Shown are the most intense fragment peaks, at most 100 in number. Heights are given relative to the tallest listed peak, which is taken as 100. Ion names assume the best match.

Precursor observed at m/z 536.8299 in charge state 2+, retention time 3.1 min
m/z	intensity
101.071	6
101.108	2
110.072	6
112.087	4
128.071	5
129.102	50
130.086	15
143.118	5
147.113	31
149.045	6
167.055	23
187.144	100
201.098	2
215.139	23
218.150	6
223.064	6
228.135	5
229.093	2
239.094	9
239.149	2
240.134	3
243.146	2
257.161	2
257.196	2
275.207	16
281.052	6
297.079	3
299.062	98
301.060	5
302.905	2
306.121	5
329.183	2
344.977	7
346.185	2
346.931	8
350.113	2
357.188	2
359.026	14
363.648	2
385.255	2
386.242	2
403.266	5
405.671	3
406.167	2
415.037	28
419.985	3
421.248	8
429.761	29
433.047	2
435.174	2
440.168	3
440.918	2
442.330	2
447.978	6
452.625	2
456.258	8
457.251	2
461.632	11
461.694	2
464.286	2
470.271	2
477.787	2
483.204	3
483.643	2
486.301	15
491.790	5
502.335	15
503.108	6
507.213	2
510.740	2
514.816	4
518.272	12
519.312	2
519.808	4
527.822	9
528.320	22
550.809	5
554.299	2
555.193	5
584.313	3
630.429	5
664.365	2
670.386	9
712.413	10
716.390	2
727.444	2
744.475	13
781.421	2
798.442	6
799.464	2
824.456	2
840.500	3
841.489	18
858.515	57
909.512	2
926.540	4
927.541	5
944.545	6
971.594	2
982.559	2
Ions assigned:
m/z 147.113: y1 +K
m/z 275.207: y2 +K
m/z 403.266: y3 +Q
m/z 502.335: y4 +V
m/z 630.429: y5 +K
m/z 744.475: y6 +N
m/z 858.515: y7 +N
m/z 429.761: y7++
m/z 971.594: y8 +L
m/z 486.301: y8++
m/z 215.139: b2 +TL
m/z 329.183: b3 +N
m/z 670.386: b6 +NKV
m/z 798.442: b7 +Q
m/z 926.540: b8 +K
m/z 129.102: y1-H2O
m/z 130.086: y1-NH3
m/z 257.196: y2-H2O
m/z 385.255: y3-H2O
m/z 386.242: y3-NH3
m/z 727.444: y6-NH3
m/z 841.489: y7-NH3
m/z 421.248: y7-NH3++
m/z 477.787: y8-NH3++
m/z 554.299: b5-NH3
m/z 781.421: b7-NH3
m/z 909.512: b8-NH3
m/z 187.144: a2
m/z 527.822: p-H2O++
m/z 201.098: int(NN-CO)
m/z 228.135: int(LN)
m/z 229.093: int(NN)
m/z 243.146: int(NK)
m/z 257.161: int(QK)
m/z 357.188: int(NNK)
m/z 456.258: int(NNKV)
m/z 470.271: int(LNNK)
m/z 101.071: imm. Q
m/z 101.108: imm. K
m/z 927.541: b8 13C
Candidates:
- TLNNKVQKK, 99%
Modified residues: none
Monoisotopic mass: 1071.6400 Da
From protein: Nuclear autoantigen Sp-100 (SP100, P23497)
Position in protein: 560-568
Order taken from the database: none

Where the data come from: Taxonomy: Homo sapiens. Fragmented using HCD.